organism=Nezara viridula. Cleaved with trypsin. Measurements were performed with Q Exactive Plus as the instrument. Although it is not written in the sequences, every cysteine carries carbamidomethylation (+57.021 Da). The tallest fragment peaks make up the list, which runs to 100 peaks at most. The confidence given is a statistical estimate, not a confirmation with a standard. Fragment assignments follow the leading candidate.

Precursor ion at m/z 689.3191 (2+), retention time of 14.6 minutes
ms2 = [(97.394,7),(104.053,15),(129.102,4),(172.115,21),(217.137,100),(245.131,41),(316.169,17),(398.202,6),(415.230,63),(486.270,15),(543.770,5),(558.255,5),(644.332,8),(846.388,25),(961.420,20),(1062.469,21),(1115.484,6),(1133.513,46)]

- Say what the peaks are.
  y4 415.230, y5 +A 486.270, y7 +GT 644.332, y9 +SD 846.388, y10 +D 961.420, y11 +T 1062.469, y12 +A 1133.513, b2 +MI 245.131, b3 +A 316.169, y1-H2O 129.102, y4-NH3 398.202, y12-H2O 1115.484, y12-H2O++ 558.255, a2 217.137, imm. M 104.053

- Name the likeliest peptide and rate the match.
  MIATDSDGTAPGNK (0.99)

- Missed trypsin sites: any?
  Zero missed sites.

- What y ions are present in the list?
  y4, y5, y7, y9, y10, y11 and y12.

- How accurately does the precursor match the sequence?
  The computed m/z is 689.3194; the error is therefore -0.4 ppm.